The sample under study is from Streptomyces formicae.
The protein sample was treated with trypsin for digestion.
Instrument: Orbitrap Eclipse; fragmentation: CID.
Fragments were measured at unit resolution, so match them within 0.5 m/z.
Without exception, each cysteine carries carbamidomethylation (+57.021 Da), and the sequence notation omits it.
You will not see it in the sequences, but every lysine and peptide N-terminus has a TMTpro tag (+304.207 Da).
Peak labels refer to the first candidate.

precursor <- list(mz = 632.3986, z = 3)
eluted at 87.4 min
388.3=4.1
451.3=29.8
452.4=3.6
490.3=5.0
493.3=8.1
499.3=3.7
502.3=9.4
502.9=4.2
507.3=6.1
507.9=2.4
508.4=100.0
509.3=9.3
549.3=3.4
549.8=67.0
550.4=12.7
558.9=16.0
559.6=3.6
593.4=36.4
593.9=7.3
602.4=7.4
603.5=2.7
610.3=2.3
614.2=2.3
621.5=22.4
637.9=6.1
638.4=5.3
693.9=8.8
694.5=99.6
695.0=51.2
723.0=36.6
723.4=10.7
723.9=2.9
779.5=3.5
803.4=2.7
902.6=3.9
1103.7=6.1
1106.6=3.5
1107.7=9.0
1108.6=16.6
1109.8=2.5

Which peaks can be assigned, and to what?
y1+ +K 451.3
y2+ +G 508.4
y3+ +L 621.5
y5+ +SA 779.5
b5+ 803.4
b6+ +V 902.6
b7++ +T 502.3
b8++ +I 558.9
b9++ +S 602.4
b10++ +A 637.9
b11++ +L 694.5
b12++ +G 723.0
y2-H2O+ 490.3
b7-H2O++ 493.3
b8-H2O++ 549.8
b9-H2O++ 593.4
y1+ isotope 452.4
y2+ isotope 509.3

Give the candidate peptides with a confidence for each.
TQGLVVTISALGK (99%)

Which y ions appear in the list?
y1, y2, y3 and y5.

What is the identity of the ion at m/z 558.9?
Peak at m/z 558.9, assigned b8++: the first 8 residues (TQGLVVTI), charge 2+.